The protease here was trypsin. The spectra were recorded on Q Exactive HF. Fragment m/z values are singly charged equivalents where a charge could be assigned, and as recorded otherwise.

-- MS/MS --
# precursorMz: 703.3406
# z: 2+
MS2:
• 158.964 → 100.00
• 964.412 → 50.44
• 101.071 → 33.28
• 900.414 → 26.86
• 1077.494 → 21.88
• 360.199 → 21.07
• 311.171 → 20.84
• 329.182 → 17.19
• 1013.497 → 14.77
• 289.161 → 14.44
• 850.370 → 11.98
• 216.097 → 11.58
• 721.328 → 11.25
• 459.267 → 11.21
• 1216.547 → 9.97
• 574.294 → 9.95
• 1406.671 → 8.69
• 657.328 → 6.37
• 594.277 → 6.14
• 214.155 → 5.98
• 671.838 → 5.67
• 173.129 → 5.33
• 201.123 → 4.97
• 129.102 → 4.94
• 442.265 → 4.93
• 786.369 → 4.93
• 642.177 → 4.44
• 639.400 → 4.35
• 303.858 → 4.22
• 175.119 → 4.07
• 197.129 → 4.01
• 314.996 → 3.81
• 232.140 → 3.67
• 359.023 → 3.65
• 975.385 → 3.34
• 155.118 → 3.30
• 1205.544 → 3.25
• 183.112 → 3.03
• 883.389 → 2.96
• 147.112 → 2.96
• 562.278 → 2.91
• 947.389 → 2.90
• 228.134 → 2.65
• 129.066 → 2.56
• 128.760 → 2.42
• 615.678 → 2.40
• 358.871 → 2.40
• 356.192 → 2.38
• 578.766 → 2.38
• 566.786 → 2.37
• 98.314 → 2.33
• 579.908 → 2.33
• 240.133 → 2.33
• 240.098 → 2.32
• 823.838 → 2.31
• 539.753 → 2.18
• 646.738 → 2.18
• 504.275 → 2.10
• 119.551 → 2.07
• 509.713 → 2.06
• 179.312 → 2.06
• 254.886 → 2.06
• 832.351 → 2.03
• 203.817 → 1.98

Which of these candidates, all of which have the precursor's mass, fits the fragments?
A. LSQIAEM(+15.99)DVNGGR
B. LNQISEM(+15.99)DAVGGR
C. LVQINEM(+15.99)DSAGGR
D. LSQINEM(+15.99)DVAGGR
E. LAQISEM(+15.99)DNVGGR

D
Matched b and y fragment ions: 9 for A, 9 for B, 4 for C, 13 for D and 3 for E.

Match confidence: 99%
Identified fragments:
y1 175.119
y2 232.140
y3 289.161
y4 360.199
y5 459.267
y6 574.294
y7 721.328
y8 850.370
y9 964.412
y10 1077.494
b2 201.123
b3 329.182
b4 442.265
y7-CH4SO 657.328
y8-CH4SO 786.369
y9-CH4SO 900.414
y9-NH3 947.389
y10-CH4SO 1013.497
y11-H2O^2+ 594.277
b2-H2O 183.112
b3-H2O 311.171
a2 173.129
int(AG) 129.066
int(SQ) 216.097
int(IN) 228.134
int(QIN) 356.192
immonium Q 101.071